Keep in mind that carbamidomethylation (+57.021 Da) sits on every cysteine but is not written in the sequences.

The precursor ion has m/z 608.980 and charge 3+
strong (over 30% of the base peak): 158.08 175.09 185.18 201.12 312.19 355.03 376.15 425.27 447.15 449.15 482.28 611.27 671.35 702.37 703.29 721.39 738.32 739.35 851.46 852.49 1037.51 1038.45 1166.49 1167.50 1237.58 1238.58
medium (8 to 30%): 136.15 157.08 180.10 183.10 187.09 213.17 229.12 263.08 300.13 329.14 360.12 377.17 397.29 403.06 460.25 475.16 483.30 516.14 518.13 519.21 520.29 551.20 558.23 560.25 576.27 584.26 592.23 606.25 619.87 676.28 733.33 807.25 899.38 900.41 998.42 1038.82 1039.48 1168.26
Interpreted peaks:
157.08 y1-H2O
158.08 y1-NH3
175.09 y1
185.18 a2
213.17 b2
312.19 y2
360.12 b3
425.27 y3
475.16 b4
482.28 y4
483.30 y4 isotope
560.25 a5
576.27 y15+++
584.26 y10++
592.23 y5-H2O
676.28 y12++
721.39 y6-NH3
733.33 y13++
738.32 y6
807.25 y14++
851.46 y7
1037.51 y9
1166.49 y10
1167.50 y10 isotope
1237.58 y11
ID: VIM[+15.9949]DLAEGEIQQGLHR (confident)
PTMs: oxidation on M3 | Matched intensity: 43% | Backbone bonds with an ion: 13 of 15 | Source protein: Trans-hexaprenyltranstransferase (Tery_0157, Q11A23) | Order taken from the database: G8-E9

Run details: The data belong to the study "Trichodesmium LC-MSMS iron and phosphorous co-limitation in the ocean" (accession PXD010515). The sample was prepared from Trichodesmium erythraeum IMS101. Experimental condition: strain: IMS101. For digestion, trypsin was used. Measurements were performed with Orbitrap Fusion as the instrument. Low-resolution MS/MS; allow 0.5 m/z on fragment masses.